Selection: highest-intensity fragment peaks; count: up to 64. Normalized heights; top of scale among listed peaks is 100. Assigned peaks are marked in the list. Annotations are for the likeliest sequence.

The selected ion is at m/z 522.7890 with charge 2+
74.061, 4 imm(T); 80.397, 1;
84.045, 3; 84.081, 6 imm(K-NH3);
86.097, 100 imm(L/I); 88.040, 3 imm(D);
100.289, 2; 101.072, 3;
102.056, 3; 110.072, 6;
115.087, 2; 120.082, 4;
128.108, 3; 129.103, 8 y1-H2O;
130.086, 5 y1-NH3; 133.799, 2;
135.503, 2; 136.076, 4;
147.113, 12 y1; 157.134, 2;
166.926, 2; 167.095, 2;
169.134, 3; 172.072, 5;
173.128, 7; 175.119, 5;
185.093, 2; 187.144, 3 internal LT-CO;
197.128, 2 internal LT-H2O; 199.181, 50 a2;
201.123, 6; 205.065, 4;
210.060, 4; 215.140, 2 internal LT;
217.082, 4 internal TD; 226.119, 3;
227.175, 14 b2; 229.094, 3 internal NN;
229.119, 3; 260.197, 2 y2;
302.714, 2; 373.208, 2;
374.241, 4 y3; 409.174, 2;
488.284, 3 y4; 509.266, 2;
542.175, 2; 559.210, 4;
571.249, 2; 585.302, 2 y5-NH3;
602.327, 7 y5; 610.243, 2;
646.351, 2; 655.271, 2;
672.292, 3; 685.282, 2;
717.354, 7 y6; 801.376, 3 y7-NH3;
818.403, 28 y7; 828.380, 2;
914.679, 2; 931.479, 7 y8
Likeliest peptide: ILTDNNNIK - secure, 99%
Elemental formula: C44H77N13O16; Theoretical neutral mass: 1043.5611 Da; Precursor mass error: +2.2 ppm; Matched intensity: 71%; Protein match: Lysine--tRNA ligase (kars-1, Q22099); Location: 537-545

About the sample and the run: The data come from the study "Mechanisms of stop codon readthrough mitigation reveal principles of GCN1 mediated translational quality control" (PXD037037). Species listed for the study: Caenorhabditis elegans and Homo sapiens. Proteolytic enzyme: trypsin. Mass spectrometer: Q Exactive HF. Fragmentation method: HCD.